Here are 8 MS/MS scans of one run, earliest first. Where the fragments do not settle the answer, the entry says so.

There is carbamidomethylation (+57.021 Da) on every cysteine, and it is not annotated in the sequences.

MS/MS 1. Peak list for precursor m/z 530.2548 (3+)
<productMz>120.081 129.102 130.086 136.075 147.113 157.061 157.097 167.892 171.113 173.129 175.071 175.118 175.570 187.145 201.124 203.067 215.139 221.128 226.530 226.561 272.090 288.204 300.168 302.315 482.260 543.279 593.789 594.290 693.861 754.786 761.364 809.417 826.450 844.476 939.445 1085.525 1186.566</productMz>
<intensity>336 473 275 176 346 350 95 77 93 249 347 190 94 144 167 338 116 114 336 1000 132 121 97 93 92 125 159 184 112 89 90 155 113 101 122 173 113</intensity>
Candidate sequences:
1. SDSLTFEERETFK, probability 90%
Error: +0.6 ppm; Matched intensity: 41%; Bond coverage: 5 of 12
Fragment assignments:
m/z 147.113: y1
m/z 809.417: y6
m/z 1085.525: y8
m/z 1186.566: y9
m/z 593.789: y9 2+
m/z 203.067: b2
m/z 129.102: y1-H2O
m/z 130.086: y1-NH3
m/z 272.090: b3-H2O
m/z 175.071: a2
m/z 120.081: F immonium
m/z 594.290: y9 2+ 13C

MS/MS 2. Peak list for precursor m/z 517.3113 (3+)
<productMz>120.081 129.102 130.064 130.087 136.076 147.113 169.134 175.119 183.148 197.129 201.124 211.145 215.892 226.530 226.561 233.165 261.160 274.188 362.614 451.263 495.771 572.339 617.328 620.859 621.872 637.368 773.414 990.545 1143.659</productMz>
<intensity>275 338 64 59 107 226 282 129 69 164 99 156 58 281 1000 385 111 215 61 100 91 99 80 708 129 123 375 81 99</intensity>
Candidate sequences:
1. LPVPPLKDTIDTLK, probability 90%
Error: -0.4 ppm; Matched intensity: 29%; Bond coverage: 4 of 13
Fragment assignments:
m/z 147.113: y1
m/z 1143.659: y10
m/z 572.339: y10 2+
m/z 620.859: y11 2+
m/z 211.145: b2
m/z 129.102: y1-H2O
m/z 130.087: y1-NH3
m/z 183.148: a2

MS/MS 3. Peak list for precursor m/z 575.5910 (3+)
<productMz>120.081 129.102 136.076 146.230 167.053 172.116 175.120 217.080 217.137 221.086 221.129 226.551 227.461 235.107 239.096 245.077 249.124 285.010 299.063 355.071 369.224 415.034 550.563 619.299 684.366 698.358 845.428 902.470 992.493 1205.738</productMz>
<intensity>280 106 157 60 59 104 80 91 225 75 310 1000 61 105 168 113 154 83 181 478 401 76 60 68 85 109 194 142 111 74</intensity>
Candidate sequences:
1. MLDEDEFFSEHGIR, probability 90%
Error: -0.0 ppm; Matched intensity: 19%; Bond coverage: 4 of 13
Fragment assignments:
m/z 175.120: y1
m/z 698.358: y6
m/z 845.428: y7
m/z 992.493: y8
m/z 217.137: a2
m/z 120.081: F immonium

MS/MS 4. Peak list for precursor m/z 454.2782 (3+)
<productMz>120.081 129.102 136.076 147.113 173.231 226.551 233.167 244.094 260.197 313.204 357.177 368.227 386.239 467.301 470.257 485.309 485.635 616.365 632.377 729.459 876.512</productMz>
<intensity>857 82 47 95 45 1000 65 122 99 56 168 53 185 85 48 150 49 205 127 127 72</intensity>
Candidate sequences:
1. KGTVVFLDQIIK, probability 99%
Error: +0.1 ppm; Matched intensity: 65%; Bond coverage: 6 of 11
Fragment assignments:
m/z 147.113: y1
m/z 260.197: y2
m/z 616.365: y5
m/z 729.459: y6
m/z 876.512: y7
m/z 386.239: b4
m/z 485.309: b5
m/z 632.377: b6
m/z 129.102: y1-H2O
m/z 368.227: b4-H2O
m/z 467.301: b5-H2O
m/z 244.094: DQ internal
m/z 357.177: LDQ internal
m/z 120.081: F immonium

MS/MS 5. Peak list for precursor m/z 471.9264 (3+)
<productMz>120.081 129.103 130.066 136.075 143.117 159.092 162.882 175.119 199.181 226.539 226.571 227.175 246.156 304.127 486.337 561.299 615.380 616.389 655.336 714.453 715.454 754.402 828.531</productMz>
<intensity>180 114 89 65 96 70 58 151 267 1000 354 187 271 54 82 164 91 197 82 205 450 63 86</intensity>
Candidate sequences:
1. KPGWWVVLSDAR, probability 90%
Error: +0.6 ppm; Matched intensity: 18%; Bond coverage: 5 of 11
Fragment assignments:
m/z 175.119: y1
m/z 246.156: y2
m/z 561.299: y5
m/z 655.336: b5
m/z 754.402: b6
m/z 159.092: W immonium

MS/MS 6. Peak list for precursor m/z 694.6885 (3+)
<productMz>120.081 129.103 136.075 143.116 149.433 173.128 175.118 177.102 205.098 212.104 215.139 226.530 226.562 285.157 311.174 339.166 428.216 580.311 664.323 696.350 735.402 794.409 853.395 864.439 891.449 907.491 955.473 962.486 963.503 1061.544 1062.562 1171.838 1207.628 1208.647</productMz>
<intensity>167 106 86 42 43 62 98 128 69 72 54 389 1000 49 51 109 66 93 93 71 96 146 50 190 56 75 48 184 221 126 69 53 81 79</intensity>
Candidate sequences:
1. GFENALDKSGGVLVDEYLR, probability 90%
Error: +0.4 ppm; Matched intensity: 26%; Bond coverage: 6 of 18
Fragment assignments:
m/z 175.118: y1
m/z 580.311: y4
m/z 794.409: y6
m/z 907.491: y7
m/z 1207.628: y11
m/z 205.098: b2
m/z 339.166: y5-H2O 2+
m/z 177.102: a2
m/z 428.216: ENAL internal
m/z 120.081: F immonium
m/z 136.075: Y immonium

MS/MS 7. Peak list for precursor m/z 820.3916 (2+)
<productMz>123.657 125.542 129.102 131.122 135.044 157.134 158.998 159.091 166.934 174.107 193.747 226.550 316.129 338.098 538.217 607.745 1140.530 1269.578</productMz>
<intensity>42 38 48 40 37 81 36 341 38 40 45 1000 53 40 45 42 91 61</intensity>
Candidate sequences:
1. ALWESLNNYSWEK, probability 60%
Fragment assignments:
m/z 1140.530: y9
m/z 1269.578: y10
m/z 129.102: y1-H2O
m/z 157.134: a2
m/z 159.091: W immonium

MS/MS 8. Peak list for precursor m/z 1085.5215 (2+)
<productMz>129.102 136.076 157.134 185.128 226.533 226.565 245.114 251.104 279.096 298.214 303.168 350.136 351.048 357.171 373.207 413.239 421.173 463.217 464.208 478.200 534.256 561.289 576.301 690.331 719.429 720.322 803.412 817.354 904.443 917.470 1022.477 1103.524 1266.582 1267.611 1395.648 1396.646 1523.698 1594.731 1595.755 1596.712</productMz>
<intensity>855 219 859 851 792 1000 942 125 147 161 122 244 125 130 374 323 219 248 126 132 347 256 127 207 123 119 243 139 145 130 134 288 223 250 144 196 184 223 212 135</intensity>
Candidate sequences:
1. AIIDYAQEYWNIESTKPE, probability 99%
Error: +0.8 ppm; Matched intensity: 60%; Bond coverage: 14 of 17
Fragment assignments:
m/z 245.114: y2
m/z 373.207: y3
m/z 561.289: y5
m/z 690.331: y6
m/z 803.412: y7
m/z 917.470: y8
m/z 1103.524: y9
m/z 1266.582: y10
m/z 1395.648: y11
m/z 1523.698: y12
m/z 1594.731: y13
m/z 185.128: b2
m/z 298.214: b3
m/z 413.239: b4
m/z 576.301: b5
m/z 904.443: b8
m/z 157.134: a2
m/z 251.104: DY-CO internal
m/z 279.096: DY internal
m/z 350.136: DYA internal
m/z 421.173: QEY internal
m/z 463.217: IDYA internal
m/z 136.076: Y immonium
m/z 1396.646: y11 13C

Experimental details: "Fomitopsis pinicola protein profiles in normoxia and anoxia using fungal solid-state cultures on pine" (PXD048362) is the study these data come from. The sample was obtained from Fomitopsis pinicola. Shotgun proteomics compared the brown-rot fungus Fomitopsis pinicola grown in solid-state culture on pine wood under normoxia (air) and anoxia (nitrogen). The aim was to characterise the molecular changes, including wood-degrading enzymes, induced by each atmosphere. Proteolytic enzyme: trypsin. Instrument | Orbitrap Exploris 480.